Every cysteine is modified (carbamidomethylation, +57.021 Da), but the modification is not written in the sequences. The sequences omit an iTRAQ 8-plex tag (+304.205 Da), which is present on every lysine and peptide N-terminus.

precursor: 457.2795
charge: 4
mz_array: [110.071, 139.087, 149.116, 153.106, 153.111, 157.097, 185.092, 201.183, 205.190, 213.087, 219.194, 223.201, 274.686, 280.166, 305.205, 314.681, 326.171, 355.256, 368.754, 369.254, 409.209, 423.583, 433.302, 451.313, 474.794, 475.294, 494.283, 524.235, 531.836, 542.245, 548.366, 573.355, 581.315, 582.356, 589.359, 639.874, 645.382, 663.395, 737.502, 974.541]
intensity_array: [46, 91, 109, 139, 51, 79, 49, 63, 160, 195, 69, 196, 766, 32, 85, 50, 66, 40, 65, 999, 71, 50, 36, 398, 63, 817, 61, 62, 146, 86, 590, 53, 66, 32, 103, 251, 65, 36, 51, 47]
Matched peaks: b1(2+) 369.254, b3(2+) 475.294, y2(2+) 274.686, y2 548.366, y1 451.313, b6(2+) 639.874, PD internal 213.087, b4(2+) 531.836, PDLTD internal 542.245, cleaved tag 305.205, PDL internal 326.171, y3-18 645.382, b5-18(2+) 573.355, b1 737.502, PD-28 internal 185.092, y6-18 974.541, y3 663.395, y1-18 433.302, b5(2+) 582.356
Sequence: KPDLTDPK (secure)
Mods: only the fixed ones | Molecular formula: C61[13C]21H140N19[15N]3O23 | Calculated monoisotopic mass: 1825.1077 Da | Matched intensity: 74% | Backbone bonds with an ion: 6 of 7 | Observed mass: 1825.089 Da

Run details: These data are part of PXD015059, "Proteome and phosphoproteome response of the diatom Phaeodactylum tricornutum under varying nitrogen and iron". Source organism: Phaeodactylum tricornutum. The sample: material: cells; fraction: fraction 2. MS instrument: LTQ Orbitrap Velos.